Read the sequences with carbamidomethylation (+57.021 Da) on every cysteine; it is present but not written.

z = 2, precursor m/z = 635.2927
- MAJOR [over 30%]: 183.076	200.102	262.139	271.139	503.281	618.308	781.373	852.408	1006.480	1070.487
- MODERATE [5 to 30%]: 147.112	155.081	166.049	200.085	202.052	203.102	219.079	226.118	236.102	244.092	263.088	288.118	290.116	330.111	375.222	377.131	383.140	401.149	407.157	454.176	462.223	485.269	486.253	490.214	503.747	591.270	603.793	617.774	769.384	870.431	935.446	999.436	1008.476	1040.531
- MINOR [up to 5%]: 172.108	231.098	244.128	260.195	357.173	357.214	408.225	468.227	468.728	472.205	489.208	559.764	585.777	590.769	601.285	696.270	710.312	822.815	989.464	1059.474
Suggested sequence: AQAM(+15.99)AYDQIDK - 99%
Theoretical neutral mass: 1268.5707 Da; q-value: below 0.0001; Neutral mass: 1268.571 Da; Residues the ladder does not order: A1-Q2
What each peak is: 147.11 (y1) | 172.11 (a2) | 183.08 (b2-NH3) | 200.10 (b2) | 219.08 (AM(+15.99) internal) | 244.09 (DQ internal) | 244.13 (y2-H2O) | 262.14 (y2) | 271.14 (b3) | 290.12 (AM(+15.99)A internal) | 357.17 (DQI internal) | 357.21 (y3-H2O) | 375.22 (y3) | 401.15 (b4-NH3) | 407.16 (YDQ internal) | 472.21 (DQID internal) | 485.27 (y4-H2O) | 486.25 (y4-NH3) | 489.21 (b5) | 503.28 (y4) | 590.77 (y10-H2O++) | 601.29 (y5-NH3) | 618.31 (y5) | 781.37 (y6) | 852.41 (y7) | 935.45 (y8-CH4SO) | 999.44 (y8) | 1006.48 (y9-CH4SO) | 1059.47 (b10-CH4SO) | 1070.49 (y9)

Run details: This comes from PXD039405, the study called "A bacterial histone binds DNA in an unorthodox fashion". The sample: organism: Bdellovibrio bacteriovorus; material: cells; extract: whole cell extract; method: Q Exactive, HCD, 120 min gradient. Digest: trypsin. Acquired with HCD fragmentation.